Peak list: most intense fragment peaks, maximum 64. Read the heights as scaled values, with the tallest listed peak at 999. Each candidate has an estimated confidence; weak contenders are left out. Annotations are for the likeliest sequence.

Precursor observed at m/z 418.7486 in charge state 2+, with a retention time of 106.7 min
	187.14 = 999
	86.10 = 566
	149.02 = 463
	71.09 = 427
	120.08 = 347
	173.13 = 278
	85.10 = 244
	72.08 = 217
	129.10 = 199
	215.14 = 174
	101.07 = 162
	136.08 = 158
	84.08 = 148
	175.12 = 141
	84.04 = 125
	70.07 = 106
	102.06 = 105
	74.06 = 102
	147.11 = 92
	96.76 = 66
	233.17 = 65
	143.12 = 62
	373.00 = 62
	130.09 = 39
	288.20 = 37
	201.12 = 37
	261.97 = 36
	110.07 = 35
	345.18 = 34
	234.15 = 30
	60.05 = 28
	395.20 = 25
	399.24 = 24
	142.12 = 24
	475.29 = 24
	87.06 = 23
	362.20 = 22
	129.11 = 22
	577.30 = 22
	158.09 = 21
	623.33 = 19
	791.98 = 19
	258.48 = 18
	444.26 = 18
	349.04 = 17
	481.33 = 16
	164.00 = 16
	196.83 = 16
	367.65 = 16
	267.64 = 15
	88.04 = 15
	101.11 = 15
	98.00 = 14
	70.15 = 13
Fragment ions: 147.11: y1, 234.15: y2, 215.14: b2, 362.20: b3, 475.29: b4, 129.10: y1-18, 130.09: y1-17, 345.18: y3-17, 74.06: a1, 187.14: a2, 60.05: imm S, 84.04: imm Q-17, 84.08: imm K-17, 86.10: imm L/I, 101.07: imm Q, 101.11: imm K, 120.08: imm F
Interpretation: TIFLQSK
Estimated confidence: 98%
Backbone bonds with an ion: 5 of 6; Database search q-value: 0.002; Protein: Uncharacterized protein (TRIADDRAFT_20628, B3RPX3); Residues: 268-274; Measured neutral mass: 835.483 Da; Residues whose order the peaks leave open: T1-I2

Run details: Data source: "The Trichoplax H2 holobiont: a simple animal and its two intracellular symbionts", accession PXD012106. Sample source (organism): Trichoplax sp. H2. Recorded for this sample: material: whole animals. Cleaved with trypsin. Data were collected with HCD fragmentation on Q Exactive.